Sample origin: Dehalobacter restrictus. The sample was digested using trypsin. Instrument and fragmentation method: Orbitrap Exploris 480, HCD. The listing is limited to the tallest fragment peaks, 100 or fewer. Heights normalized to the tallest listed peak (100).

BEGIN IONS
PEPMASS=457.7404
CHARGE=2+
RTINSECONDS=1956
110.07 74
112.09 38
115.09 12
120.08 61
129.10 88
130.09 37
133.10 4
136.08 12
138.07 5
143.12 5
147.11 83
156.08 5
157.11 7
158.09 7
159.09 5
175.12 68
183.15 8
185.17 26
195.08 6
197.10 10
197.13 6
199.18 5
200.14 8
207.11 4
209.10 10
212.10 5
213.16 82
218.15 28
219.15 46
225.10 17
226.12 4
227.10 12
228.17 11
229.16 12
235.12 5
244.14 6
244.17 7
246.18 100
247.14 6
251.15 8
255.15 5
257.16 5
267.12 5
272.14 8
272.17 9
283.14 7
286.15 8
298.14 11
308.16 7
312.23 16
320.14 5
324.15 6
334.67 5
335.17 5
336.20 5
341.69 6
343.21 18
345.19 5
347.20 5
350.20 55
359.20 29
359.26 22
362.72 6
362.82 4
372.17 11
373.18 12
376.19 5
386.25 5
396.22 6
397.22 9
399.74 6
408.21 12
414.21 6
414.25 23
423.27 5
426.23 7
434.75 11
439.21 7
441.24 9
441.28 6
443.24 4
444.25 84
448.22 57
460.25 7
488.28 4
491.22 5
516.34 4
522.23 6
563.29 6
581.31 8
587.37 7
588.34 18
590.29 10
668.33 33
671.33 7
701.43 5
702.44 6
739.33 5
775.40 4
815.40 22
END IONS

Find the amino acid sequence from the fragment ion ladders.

From precursor m/z 457.7404 and charge 2+, the neutral mass comes to 913.466 Da.

y series, reading in from the C-terminus, initial value water plus a proton (19.018):
y1 147.11: +128.09 = K
y2 218.15: +71.04 = A
y3 347.20: +129.05 = E
y4 444.25: +97.05 = P
y5 581.31: +137.06 = H
y6 668.33: +87.02 = S
y7 815.40: +147.07 = F
From the last y ion up to MH+: 99.07 = V

The assignment is VFSHPEAK, and calculation gives its mass as 913.466 Da.

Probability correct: 0.99
Matched peaks:
* 110.07 = imm(H)
* 120.08 = imm(F)
* 129.10 = y1-H2O
* 130.09 = y1-NH3
* 147.11 = y1
* 200.14 = y2-H2O
* 218.15 = y2
* 219.15 = a2
* 247.14 = b2
* 298.14 = int PEA
* 334.67 = y6 2+
* 347.20 = y3
* 372.17 = int FSH
* 408.21 = y7 2+
* 426.23 = y4-H2O
* 444.25 = y4
* 563.29 = y5-H2O
* 581.31 = y5
* 668.33 = y6
* 815.40 = y7